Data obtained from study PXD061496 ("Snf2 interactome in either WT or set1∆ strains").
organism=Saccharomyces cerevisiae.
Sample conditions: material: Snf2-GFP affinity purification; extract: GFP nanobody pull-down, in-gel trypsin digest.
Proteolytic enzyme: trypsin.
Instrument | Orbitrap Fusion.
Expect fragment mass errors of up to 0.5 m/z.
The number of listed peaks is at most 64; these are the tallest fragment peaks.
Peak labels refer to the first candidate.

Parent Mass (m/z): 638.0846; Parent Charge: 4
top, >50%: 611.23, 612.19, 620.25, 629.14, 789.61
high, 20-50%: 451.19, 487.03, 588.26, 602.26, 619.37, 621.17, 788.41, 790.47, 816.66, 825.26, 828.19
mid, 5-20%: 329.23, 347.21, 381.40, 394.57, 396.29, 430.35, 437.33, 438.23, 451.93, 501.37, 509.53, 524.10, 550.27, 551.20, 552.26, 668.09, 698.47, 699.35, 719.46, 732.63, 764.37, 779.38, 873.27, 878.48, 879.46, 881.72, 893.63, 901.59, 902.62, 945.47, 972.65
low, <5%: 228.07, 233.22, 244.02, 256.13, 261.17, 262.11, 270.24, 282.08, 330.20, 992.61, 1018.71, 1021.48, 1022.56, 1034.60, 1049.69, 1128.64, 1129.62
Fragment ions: 602.26 (y5) | 788.41 (y7) | 901.59 (y8) | 451.19 (y8^2) | 972.65 (y9) | 487.03 (y9^2) | 1018.71 (y17^2) | 699.35 (b5) | 668.09 (b10^2) | 732.63 (b11^2) | 550.27 (b13^3) | 256.13 (y2-H2O) | 902.62 (y8 13C)
Peptide call: YVIHWSEKMC[Carbamidomethyl]ELALDAVKTVR via the M+1 peak
Probability: 0.99
Modifications: carbamidomethylation on C10 | Calculated mass: 2547.2978 Da | Backbone bonds with an ion: 8 of 20 | Precursor neutral mass: 2548.309 Da (M+1 peak)